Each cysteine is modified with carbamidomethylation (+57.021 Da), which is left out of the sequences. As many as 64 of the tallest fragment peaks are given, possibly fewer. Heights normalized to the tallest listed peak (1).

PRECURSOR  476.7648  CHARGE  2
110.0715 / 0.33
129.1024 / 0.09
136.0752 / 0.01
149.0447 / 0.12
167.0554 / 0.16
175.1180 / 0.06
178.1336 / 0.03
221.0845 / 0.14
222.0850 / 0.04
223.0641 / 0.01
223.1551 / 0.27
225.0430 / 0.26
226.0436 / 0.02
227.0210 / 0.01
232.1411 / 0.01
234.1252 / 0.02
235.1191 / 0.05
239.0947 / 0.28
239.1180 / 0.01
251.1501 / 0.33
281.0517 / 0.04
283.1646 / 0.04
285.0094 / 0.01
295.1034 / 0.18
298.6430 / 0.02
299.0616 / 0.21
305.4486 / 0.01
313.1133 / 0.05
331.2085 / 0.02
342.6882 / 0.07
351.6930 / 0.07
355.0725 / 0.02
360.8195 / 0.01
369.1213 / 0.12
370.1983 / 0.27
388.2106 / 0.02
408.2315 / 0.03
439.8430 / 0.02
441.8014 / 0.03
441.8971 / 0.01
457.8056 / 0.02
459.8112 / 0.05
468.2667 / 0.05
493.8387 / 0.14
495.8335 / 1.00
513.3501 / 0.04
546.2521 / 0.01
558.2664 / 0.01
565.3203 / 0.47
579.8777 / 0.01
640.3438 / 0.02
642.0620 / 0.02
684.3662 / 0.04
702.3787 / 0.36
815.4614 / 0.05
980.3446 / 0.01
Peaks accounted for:
immonium H	110.07
y1	175.12
a2	223.16
y2	232.14
int HP	235.12
b2	251.15
y5²⁺	283.16
y3	331.21
y6²⁺	351.69
b3-H2O	370.20
b3	388.21
y7²⁺	408.23
y4	468.27
y5	565.32
y6	702.38
y7	815.46
Best hit: HLHPHVGR (99%)
Monoisotopic mass: 951.5151 Da
Precursor error: -0.1 ppm
Bond coverage: 7 of 7
Protein's organism: Homo sapiens
Order not shown by the fragments: none

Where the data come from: Sample species: Homo sapiens. Recorded for this sample: material: ejaculated spermatozoa. Peptides were produced with trypsin as the protease. The fragmentation method was HCD.